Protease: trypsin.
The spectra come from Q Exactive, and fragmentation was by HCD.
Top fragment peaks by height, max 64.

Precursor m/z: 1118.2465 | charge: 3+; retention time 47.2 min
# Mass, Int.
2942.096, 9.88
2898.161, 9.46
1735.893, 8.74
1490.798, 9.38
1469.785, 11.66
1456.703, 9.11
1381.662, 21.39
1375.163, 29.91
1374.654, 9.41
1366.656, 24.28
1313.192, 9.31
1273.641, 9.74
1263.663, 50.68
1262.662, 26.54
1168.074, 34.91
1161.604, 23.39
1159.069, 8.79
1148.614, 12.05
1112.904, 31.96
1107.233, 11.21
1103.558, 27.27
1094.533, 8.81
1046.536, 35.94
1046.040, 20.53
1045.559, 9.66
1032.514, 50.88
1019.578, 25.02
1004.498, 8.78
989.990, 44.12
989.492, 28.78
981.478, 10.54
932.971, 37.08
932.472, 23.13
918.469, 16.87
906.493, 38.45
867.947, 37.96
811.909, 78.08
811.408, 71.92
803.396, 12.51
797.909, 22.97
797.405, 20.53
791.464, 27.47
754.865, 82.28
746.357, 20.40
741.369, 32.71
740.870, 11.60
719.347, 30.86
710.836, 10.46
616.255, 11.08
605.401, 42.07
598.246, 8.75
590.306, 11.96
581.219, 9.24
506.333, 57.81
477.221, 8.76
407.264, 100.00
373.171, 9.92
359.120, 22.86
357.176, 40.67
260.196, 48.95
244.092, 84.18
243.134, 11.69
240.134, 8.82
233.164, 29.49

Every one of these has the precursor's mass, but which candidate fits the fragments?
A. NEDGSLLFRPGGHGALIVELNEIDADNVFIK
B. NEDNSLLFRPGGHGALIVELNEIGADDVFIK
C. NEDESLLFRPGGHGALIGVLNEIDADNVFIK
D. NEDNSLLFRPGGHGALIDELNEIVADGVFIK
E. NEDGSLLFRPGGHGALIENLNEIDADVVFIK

Choice E, NEDGSLLFRPGGHGALIENLNEIDADVVFIK. The b and y ions that match come to 11 for A, 7 for B, 6 for C, 6 for D and 21 for E.

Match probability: 99%
Ions assigned:
y2 +IK: 260.196
y3 +F: 407.264
y4 +V: 506.333
y5 +V: 605.401
y7 +AD: 791.464
y8 +D: 906.493
y9 +I: 1019.578
y10 +E: 1148.614
y11 +N: 1262.662
b2 +NE: 244.092
b3 +D: 359.120
b6 +GSL: 616.255
b9 +LFR: 1032.514
b14++: 719.347
b15++ +A: 754.865
b16++ +L: 811.408
b17++ +I: 867.947
b18++ +E: 932.472
b19++ +N: 989.492
b20++ +L: 1046.040
b26++: 1374.654
b6-H2O: 598.246
b14-NH3++: 710.836
b15-NH3++: 746.357
b21-NH3++: 1094.533
b22-NH3++: 1159.069
internal-IE: 243.134
internal-IEN: 357.176
internal-DGSL: 373.171
internal-PGGHGA: 477.221
b16++ iso1: 811.909
b18++ iso1: 932.971
b19++ iso1: 989.990
b20++ iso1: 1046.536
b26++ iso1: 1375.163